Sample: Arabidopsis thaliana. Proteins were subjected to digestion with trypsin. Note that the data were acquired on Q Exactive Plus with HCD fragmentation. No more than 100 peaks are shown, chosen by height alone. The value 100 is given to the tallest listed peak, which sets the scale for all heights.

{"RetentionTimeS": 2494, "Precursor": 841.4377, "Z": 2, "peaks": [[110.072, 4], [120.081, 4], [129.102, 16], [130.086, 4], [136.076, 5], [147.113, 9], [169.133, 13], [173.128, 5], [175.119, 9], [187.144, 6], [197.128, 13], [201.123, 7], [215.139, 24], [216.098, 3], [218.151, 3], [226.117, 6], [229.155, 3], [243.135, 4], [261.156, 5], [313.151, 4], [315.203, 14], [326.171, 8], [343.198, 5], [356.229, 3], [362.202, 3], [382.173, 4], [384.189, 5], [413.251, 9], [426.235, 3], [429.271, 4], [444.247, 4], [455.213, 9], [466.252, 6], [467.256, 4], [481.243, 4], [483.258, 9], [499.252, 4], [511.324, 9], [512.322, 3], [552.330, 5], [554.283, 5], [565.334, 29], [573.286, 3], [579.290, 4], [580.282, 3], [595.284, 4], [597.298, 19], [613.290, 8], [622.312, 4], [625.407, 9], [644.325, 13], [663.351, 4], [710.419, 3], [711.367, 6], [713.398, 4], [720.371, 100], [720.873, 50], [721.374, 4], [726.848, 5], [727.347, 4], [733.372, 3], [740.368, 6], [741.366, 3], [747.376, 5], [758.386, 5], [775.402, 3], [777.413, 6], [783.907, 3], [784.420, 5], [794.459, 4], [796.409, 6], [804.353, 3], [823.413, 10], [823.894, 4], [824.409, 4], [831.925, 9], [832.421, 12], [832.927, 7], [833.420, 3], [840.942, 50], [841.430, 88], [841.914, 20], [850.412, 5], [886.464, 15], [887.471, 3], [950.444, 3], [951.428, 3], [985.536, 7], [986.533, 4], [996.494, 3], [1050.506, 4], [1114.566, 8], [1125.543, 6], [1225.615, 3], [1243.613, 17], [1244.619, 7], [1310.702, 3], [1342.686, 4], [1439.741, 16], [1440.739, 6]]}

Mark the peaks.
147.113 y1, 218.151 y2, 315.203 y3, 444.247 y4, 573.286 y5, 644.325 y6, 886.464 y7, 985.536 y8, 1114.566 y9, 1243.613 y10, 622.312 y10++, 1342.686 y11, 1439.741 y12, 720.371 y12++, 243.135 b2, 796.409 b7, 129.102 y1-H2O, 130.086 y1-NH3, 201.123 y2-NH3, 426.235 y4-H2O, 1225.615 y10-H2O, 711.367 y12-H2O++, 215.139 a2, 832.421 parent-H2O++, 841.430 parent++, 169.133 PV-CO internal, 197.128 PV internal, 326.171 PVE internal, 413.251 VK[+114.0429]A internal, 455.213 PVEE internal, 554.283 PVEEV internal, 720.873 y12++ isotope, 721.374 y12++ 2nd isotope, 832.927 parent-H2O++ isotope, 887.471 y7 isotope, 986.533 y8 isotope, 1244.619 y10 isotope, 1440.739 y12 isotope

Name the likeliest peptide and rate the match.
EIPVEEVK[+114.0429]AEEPAK (prob. 99%)

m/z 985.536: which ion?
The identity of the m/z 985.536 peak is y8: the last 8 residues (VKAEEPAK), charge 1+.

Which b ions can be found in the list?
b2 and b7.

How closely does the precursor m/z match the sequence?
Calc. m/z 841.4358, error +2.3 ppm.

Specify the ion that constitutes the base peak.
mz=720.371; ion=y12++; description=the last 12 residues (PVEEVKAEEPAK), charge 2+